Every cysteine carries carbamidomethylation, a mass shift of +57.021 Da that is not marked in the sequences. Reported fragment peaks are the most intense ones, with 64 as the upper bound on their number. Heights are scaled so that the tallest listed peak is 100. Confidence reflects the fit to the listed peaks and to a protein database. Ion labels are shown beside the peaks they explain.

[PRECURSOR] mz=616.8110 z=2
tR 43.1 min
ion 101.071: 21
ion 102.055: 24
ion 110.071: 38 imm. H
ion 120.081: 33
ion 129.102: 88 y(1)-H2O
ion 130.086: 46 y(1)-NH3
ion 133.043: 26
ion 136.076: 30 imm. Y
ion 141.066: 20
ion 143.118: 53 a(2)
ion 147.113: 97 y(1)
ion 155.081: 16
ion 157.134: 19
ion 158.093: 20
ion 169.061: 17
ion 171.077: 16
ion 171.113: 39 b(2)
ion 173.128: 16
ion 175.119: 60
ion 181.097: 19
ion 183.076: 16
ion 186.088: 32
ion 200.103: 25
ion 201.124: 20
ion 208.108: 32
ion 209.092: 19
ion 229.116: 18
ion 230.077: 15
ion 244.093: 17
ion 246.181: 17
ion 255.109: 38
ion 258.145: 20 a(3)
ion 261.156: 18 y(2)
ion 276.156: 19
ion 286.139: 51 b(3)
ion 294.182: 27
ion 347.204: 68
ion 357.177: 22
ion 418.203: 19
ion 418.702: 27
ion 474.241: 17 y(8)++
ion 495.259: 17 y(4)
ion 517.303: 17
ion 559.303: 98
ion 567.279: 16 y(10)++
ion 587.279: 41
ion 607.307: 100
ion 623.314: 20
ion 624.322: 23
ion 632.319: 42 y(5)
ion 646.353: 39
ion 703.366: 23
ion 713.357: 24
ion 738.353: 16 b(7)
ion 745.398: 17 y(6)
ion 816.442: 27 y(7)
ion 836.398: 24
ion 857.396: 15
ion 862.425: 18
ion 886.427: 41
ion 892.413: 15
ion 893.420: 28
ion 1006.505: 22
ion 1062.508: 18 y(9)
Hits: {"VADMALHYANK": "99%"}
PTMs: none
Formula: C54H85N15O16S
Mass error: +4.5 ppm
Taxon: Homo sapiens
Measured neutral mass: 1231.607 Da

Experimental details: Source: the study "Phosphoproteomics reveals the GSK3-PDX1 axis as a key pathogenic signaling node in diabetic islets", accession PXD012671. Species in the dataset: Homo sapiens and Mus musculus. Sample conditions: material: pancreatic islets. Digested with trypsin. Instrument: Q Exactive, HCD.